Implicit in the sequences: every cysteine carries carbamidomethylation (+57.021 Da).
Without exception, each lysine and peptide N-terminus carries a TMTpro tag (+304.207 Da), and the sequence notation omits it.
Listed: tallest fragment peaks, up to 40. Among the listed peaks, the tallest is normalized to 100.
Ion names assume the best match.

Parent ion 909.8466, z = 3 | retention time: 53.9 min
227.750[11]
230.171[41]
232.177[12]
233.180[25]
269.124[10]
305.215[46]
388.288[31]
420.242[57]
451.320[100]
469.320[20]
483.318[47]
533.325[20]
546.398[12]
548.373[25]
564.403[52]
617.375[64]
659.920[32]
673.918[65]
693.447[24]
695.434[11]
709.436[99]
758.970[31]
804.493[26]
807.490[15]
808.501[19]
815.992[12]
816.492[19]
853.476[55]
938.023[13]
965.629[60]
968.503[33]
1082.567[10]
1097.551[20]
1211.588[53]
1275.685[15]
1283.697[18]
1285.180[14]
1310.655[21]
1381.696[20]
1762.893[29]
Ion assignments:
451.320,y1
709.436,b8²⁺
673.918,b7²⁺
617.375,b6²⁺
965.629,b3
420.242,b1
853.476,y4
1211.588,y7
564.403,y2
483.318,b3²⁺
305.215,whole tag
968.503,y5
758.970,b9²⁺
1762.893,y13
693.447,y3
1310.655,y8
1097.551,y6
1381.696,y9
533.325,b2
816.492,b10²⁺ iso1
938.023,b12²⁺
815.992,b10²⁺
269.124,internal PGN
1082.567,b14²⁺
ID: DLKPGNLAVNEDCELK, 0.99
Modifications: only the fixed ones
Theoretical neutral mass: 2726.5095 Da
Error: +3.1 ppm
Matched intensity: 75%
Bonds covered: 13 of 15
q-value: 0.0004
Precursor neutral mass: 2726.518 Da
Stretches of unproven order: P4-N6

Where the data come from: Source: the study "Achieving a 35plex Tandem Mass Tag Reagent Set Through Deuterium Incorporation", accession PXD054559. This one is from Homo sapiens. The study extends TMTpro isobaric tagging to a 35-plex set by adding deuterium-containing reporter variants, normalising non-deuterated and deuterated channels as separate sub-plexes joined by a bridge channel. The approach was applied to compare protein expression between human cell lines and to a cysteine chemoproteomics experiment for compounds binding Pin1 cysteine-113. Experimental condition: material: cells. The digesting enzyme was trypsin. The spectra were recorded with HCD fragmentation.